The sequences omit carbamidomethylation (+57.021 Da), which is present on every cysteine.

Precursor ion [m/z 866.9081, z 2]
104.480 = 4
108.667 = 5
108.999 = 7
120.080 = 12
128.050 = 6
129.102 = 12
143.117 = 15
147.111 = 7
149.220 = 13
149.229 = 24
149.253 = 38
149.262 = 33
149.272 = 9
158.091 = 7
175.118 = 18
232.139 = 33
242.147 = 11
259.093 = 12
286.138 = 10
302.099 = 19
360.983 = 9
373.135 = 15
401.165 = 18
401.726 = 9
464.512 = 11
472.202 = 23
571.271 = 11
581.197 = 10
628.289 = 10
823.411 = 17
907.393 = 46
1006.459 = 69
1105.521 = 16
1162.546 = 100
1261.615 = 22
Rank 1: AVDDAVGVVGCTIEDGR
Confidence: very strong, 99%
Monoisotopic mass: 1731.8098 Da
Precursor error: -4.7 ppm
Cleavages seen: 9 of 16
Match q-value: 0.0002
Measured neutral mass: 1731.802 Da
Matched peaks:
104.480 = 4 none
108.667 = 5 none
108.999 = 7 none
120.080 = 12 none
128.050 = 6 none
129.102 = 12 none
143.117 = 15 a2
147.111 = 7 none
149.220 = 13 none
149.229 = 24 none
149.253 = 38 none
149.262 = 33 none
149.272 = 9 none
158.091 = 7 y1-NH3
175.118 = 18 y1
232.139 = 33 y2
242.147 = 11 none
259.093 = 12 none
286.138 = 10 b3
302.099 = 19 int(DDA)
360.983 = 9 none
373.135 = 15 none
401.165 = 18 b4
401.726 = 9 none
464.512 = 11 none
472.202 = 23 b5
571.271 = 11 b6
581.197 = 10 none
628.289 = 10 b7
823.411 = 17 none
907.393 = 46 y8
1006.459 = 69 y9
1105.521 = 16 y10
1162.546 = 100 y11
1261.615 = 22 y12

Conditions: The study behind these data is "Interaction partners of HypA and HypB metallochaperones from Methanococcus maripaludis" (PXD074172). The sample analysed here came from Methanococcus maripaludis. Experimental condition: material: Strep-Tactin affinity-purified protein complexes. The sample was digested using trypsin. Data acquired on Orbitrap Fusion Lumos.